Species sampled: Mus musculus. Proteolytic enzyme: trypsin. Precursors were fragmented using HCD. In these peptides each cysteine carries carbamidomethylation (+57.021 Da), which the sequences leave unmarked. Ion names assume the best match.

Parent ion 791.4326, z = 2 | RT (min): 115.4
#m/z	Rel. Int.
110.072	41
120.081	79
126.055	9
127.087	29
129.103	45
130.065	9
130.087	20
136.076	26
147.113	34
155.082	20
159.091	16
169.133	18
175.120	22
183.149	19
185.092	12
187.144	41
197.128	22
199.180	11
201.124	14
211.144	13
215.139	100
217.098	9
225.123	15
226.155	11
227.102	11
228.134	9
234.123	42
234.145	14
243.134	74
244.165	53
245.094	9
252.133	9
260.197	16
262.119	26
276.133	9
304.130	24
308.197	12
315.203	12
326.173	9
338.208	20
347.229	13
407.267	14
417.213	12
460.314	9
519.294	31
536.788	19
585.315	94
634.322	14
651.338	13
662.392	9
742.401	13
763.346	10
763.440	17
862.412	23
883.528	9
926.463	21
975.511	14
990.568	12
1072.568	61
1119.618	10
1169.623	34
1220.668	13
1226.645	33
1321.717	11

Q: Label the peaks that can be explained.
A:
147.113 → y1
244.165 → y2
315.203 → y3
519.294 → y5
634.322 → y6
975.511 → y9
1072.568 → y10
536.788 → y10++
1169.623 → y11
585.315 → y11++
1226.645 → y12
243.134 → b2
129.103 → y1-H2O
130.087 → y1-NH3
226.155 → y2-H2O
1321.717 → y13-H2O
225.123 → b2-H2O
338.208 → b3-H2O
215.139 → a2
127.087 → internal-GP-CO
155.082 → internal-GP
183.149 → internal-PL-CO
211.144 → internal-PL
252.133 → internal-GPP
276.133 → internal-GFA
308.197 → internal-PPL
407.267 → internal-PPLV
651.338 → internal-PPLVEN[+0.9840]
120.081 → immonium F

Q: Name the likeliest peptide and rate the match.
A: ELLGPPLVEN[+0.9840]GFAPK 99%

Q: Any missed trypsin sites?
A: No missed cleavages.